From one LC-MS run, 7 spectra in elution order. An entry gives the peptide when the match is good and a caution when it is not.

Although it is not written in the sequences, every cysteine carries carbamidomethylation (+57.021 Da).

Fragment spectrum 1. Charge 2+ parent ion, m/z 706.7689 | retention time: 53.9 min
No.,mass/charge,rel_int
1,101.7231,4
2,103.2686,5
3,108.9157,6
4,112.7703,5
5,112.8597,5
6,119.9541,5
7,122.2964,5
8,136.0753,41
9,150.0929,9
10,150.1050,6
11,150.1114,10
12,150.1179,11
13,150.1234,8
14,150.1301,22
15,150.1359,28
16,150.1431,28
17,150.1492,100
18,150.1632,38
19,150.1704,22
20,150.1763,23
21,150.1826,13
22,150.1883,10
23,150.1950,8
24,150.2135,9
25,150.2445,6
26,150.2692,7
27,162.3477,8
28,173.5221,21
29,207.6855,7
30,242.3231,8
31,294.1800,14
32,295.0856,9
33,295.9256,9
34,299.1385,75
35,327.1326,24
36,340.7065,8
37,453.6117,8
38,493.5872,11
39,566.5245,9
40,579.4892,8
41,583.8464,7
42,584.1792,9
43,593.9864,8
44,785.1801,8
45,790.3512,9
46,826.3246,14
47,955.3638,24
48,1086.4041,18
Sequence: YYMECCPDFK (confidence 80%) or something unlisted (confidence 20%)
Ions assigned:
a2: 299.1385
Imm-Y: 136.0753
b2: 327.1326
y7: 955.3638
y8: 1086.4041
y6: 826.3246
y2: 294.1800
int(YMEC): 584.1792

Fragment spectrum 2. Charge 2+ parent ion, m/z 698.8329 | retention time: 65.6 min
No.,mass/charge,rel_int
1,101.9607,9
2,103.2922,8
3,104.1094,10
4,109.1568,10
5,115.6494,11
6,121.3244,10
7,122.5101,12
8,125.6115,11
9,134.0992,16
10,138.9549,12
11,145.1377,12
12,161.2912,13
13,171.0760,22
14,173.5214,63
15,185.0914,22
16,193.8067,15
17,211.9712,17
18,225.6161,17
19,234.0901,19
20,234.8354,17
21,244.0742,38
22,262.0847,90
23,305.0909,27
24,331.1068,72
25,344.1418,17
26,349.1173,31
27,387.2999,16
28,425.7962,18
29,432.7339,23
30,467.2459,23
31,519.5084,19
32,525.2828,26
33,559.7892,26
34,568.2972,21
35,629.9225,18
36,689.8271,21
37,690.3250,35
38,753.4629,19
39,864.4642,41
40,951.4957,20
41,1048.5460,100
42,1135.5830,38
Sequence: CTSPSPTVCFLK (confidence 80%) or something unlisted (confidence 20%)
Ions assigned:
y9: 1048.5460
b2: 262.0847
b3-H2O: 331.1068
y7: 864.4642
y10: 1135.5830
b2-H2O: 244.0742
precursor-NH3 2+: 690.3250
b3: 349.1173
y10-NH3 2+: 559.7892
y7 2+: 432.7339
y8-H2O 2+: 467.2459
int(SP): 185.0914
precursor-H2O 2+: 689.8271
y10 2+: 568.2972
y8: 951.4957
a2: 234.0901

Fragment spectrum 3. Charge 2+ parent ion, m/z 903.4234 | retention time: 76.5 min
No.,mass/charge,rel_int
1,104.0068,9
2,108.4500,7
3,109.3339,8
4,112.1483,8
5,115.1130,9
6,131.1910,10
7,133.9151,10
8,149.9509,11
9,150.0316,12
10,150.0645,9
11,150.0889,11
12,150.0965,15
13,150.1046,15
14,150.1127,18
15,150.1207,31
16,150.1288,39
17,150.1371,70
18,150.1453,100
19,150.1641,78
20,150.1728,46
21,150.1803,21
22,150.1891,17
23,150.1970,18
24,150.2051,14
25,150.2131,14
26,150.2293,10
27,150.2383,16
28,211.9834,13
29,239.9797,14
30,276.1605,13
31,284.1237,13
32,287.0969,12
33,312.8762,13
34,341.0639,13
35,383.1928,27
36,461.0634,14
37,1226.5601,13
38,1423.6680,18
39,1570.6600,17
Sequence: PGEVCSALDLCESLQK (confidence 60%) or something unlisted (confidence 40%)
Ions assigned:
b4: 383.1928
y12: 1423.6680
b3: 284.1237

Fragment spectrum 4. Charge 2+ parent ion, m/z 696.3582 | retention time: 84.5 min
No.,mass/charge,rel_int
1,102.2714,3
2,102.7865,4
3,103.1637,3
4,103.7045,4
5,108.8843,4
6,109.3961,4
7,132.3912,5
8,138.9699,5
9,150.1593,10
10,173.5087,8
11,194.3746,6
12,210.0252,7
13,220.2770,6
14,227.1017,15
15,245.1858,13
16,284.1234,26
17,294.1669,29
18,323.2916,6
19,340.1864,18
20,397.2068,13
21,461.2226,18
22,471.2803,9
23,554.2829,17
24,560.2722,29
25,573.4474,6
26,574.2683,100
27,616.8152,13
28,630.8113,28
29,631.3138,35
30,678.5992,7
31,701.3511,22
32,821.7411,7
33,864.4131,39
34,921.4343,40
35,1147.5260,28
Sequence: RHPYFYGPELL (confidence 99%)
Ions assigned:
b9 2+: 574.2683
b7: 921.4343
b6: 864.4131
b10 2+ isotope: 631.3138
b2: 294.1669
b9: 1147.5260
b10 2+: 630.8113
int(GPE): 284.1234
b5: 701.3511
int(PEL): 340.1864
b7 2+: 461.2226
b4: 554.2829
int(PE): 227.1017
y2: 245.1858
int(GPEL): 397.2068
y4: 471.2803

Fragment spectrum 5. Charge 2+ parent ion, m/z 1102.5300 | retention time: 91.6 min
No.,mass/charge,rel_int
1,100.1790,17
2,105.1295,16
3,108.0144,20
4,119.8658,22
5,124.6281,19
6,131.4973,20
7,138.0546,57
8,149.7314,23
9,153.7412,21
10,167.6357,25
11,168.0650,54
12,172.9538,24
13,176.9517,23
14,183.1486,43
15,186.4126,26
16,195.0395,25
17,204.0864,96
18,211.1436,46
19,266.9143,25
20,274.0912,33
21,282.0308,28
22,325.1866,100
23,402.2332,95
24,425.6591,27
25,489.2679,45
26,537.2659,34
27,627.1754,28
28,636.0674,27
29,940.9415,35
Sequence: PINPDWGTFEEVSGSVSPGTK (confidence 90%)
Ions assigned:
b3: 325.1866
y4: 402.2332
b2: 211.1436
y5: 489.2679
a2: 183.1486
b5: 537.2659

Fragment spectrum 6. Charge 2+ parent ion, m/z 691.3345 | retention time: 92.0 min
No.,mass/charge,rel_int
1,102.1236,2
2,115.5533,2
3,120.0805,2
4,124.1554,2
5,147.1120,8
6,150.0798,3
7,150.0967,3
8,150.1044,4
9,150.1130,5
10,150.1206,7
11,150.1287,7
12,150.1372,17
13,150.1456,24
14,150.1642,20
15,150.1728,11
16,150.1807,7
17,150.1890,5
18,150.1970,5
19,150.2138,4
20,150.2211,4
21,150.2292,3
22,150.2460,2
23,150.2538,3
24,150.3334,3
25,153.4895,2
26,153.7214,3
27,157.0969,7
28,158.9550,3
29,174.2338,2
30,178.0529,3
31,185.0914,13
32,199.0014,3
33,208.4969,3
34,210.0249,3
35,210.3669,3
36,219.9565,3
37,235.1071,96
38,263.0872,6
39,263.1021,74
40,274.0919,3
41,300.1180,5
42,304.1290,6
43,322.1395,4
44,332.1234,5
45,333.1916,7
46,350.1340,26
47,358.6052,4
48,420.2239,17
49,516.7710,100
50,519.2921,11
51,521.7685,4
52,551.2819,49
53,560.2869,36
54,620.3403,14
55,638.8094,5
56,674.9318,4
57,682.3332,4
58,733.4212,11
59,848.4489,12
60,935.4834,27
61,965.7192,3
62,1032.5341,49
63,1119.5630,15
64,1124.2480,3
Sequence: DFSPSDLTVSWK (confidence 99%)
Ions assigned:
y9 2+: 516.7710
a2: 235.1071
b2: 263.1021
y9: 1032.5341
y10-H2O 2+: 551.2819
y10 2+: 560.2869
y8: 935.4834
b3: 350.1340
y3: 420.2239
y10: 1119.5630
y5: 620.3403
int(SP): 185.0914
y7: 848.4489
y6: 733.4212
y4: 519.2921
y1: 147.1120
int(SP-CO): 157.0969
y2: 333.1916
int(PSD): 300.1180
b3-H2O: 332.1234
precursor-H2O 2+: 682.3332
a3: 322.1395
Imm-F: 120.0805

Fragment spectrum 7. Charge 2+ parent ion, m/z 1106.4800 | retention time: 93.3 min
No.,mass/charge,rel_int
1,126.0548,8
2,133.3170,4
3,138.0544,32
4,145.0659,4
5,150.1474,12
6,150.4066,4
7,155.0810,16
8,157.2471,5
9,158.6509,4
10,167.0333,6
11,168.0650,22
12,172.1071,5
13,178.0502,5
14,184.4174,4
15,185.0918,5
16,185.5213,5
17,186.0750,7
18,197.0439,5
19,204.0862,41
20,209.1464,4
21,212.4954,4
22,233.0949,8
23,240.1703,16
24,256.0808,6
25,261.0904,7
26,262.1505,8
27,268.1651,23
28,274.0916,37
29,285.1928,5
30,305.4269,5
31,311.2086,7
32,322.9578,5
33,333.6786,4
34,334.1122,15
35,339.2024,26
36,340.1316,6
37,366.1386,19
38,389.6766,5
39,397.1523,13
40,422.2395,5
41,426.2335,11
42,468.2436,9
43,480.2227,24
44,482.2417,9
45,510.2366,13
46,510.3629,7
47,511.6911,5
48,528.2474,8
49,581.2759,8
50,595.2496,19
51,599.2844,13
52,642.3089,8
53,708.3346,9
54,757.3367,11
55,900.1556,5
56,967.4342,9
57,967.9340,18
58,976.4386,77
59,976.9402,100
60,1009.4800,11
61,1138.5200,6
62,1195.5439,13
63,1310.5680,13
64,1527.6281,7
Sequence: EMPGLASSEN(+0.98)GEGMLLDSMSR (confidence 90%)
Ions assigned:
y19 2+ isotope: 976.9402
y19 2+: 976.4386
int(PGLA): 339.2024
y4: 480.2227
int(PGL): 268.1651
y5: 595.2496
y19-NH3 2+: 967.9340
y11: 1195.5439
b5-H2O: 510.2366
y12: 1310.5680
b4-H2O: 397.1523
b6: 599.2844
y9: 1009.4800
int(PGLAS): 426.2335
y19-H2O 2+: 967.4342
y6: 708.3346
b5: 528.2474
b6-H2O: 581.2759
a2: 233.0949
y2: 262.1505
b2: 261.0904
y10: 1138.5200
b3-H2O: 340.1316

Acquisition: Biological source: Equus caballus. Cleaved with trypsin. Instrument used: Q Exactive.